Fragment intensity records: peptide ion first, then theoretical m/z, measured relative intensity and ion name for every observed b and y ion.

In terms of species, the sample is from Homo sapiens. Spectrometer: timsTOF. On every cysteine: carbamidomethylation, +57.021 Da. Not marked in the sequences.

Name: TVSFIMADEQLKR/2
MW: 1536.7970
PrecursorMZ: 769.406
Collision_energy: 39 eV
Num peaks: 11
288.1554 278 b3
435.2238 676 b4
544.3566 571 y4
548.3079 999 b5
673.3992 879 y5
788.4261 293 y6
859.4632 556 y7
990.5037 383 y8
1103.5878 676 y9
1250.6561 233 y10
1337.6882 781 y11

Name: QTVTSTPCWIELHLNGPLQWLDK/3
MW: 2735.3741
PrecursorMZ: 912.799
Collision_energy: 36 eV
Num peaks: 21
230.1135 684 b2
329.1819 764 b3
375.2238 590 y3
430.2296 999 b4
517.2617 436 b5
561.3031 208 y4
618.3093 349 b6
781.9199 778 y13^2
838.4620 557 y14^2
890.9380 697 b15^2
956.5200 362 y8
1060.0433 630 y17^2
1070.5629 255 y9
1110.5671 825 y18^2
1154.0831 503 y19^2
1181.5861 261 b20^2
1183.6470 543 y10
1204.6071 563 y20^2
1238.1281 402 b21^2
1254.1412 623 y21^2
1304.6650 389 y22^2

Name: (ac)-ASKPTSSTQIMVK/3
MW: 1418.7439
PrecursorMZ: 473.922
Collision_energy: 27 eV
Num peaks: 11
309.6858 416 y5^2
329.1819 543 b3
360.2097 348 y6^2
522.2720 637 b10^2
527.2824 260 b5
610.3394 999 y11^2
618.3643 387 y5
637.3265 416 b12^2
701.3464 284 b7
719.4120 162 y6
802.3941 548 b8

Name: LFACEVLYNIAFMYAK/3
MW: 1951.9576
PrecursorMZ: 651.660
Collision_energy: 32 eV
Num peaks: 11
332.1969 406 b3
381.2133 811 y3
492.2275 396 b4
621.2701 386 b5
659.3221 999 y5
720.3385 653 b6
730.3593 475 y6
833.4226 406 b7
843.4433 455 y7
1110.5288 287 b9
1120.5496 633 y9

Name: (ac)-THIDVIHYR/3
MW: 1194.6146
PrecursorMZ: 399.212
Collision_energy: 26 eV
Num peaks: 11
338.1823 617 y2
344.2005 999 y5^2
401.7140 792 y6^2
458.2560 377 y7^2
475.2412 699 y3
509.2354 650 b4
588.3253 289 y4
608.3038 295 b5
687.3937 213 y5
802.4206 399 y6
915.5047 180 y7

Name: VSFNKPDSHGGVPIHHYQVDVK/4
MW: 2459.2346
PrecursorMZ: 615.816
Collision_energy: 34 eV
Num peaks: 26
246.1812 999 y2
361.2082 494 y3
376.2029 917 y6^2
438.2165 247 b8^2
444.7323 886 y7^2
448.2191 345 b4
506.7460 453 b9^2
535.2567 268 b10^2
563.7675 376 b11^2
613.3016 561 b12^2
618.3302 515 y10^2
661.8280 644 b13^2
724.8859 407 y13^2
751.3985 592 y6
788.3937 371 b7
793.4153 258 y14^2
836.9313 397 y15^2
888.4574 247 y7
894.4448 139 y16^2
942.9712 721 y17^2
1007.0187 324 y18^2
1025.5164 190 y8
1108.0376 299 b20^2
1126.5276 258 b11
1235.6531 170 y10
1435.7328 216 b14

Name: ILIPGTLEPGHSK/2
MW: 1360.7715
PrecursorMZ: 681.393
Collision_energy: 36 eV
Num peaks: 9
227.1754 730 b2
340.2595 638 b3
371.2037 437 y3
525.2780 789 y5
654.3206 865 y6
767.4046 630 y7
925.4738 353 y9
1022.5266 999 y10
1135.6106 386 y11

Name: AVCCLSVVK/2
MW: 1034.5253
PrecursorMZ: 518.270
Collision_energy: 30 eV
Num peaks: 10
331.1435 281 b3
345.2496 239 y3
432.2816 281 y4
491.1741 243 b4
545.3657 123 y5
691.2902 185 b6
705.3964 999 y6
790.3586 154 b7
865.4270 679 y7
964.4954 147 y8

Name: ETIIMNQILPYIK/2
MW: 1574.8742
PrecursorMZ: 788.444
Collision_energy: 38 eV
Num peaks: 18
231.0975 210 b2
260.1969 191 y2
344.1816 334 b3
423.2602 162 y3
457.2657 273 b4
520.3130 999 y4
588.3062 210 b5
633.3970 258 y5
702.3491 130 b6
746.4811 306 y6
830.4077 325 b7
874.5397 78 y7
943.4918 302 b8
988.5826 201 y8
1056.5758 122 b9
1119.6230 153 y9
1232.7072 69 y10
1345.7913 155 y11

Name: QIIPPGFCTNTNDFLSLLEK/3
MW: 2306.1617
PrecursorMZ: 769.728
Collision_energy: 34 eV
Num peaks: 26
242.1499 383 b2
276.1554 999 y2
355.2340 699 b3
389.2395 500 y3
452.2867 483 b4
502.3235 372 y4
549.3395 261 b5
589.3555 472 y5
590.3164 682 y10^2
606.3610 716 b6
647.3379 566 y11^2
697.8618 694 y12^2
702.4396 733 y6
753.4294 549 b7
777.8771 466 y13^2
849.5081 405 y7
851.4113 266 y14^2
913.4600 577 b8
964.5350 339 y8
976.9747 733 y17^2
1033.5168 716 y18^2
1078.5779 216 y9
1128.5507 211 b10
1179.6256 233 y10
1229.5983 466 b11
1394.7162 272 y12

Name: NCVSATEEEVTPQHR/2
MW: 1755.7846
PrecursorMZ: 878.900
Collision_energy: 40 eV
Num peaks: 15
275.0808 605 b2
312.1779 424 y2
374.1493 999 b3
440.2365 310 y3
537.2892 628 y4
638.3369 439 y5
737.4053 303 y6
866.4479 447 y7
891.3513 250 b8
995.4905 492 y8
1020.3939 235 b9
1119.4623 250 b10
1124.5331 855 y9
1225.5808 348 y10
1383.6499 379 y12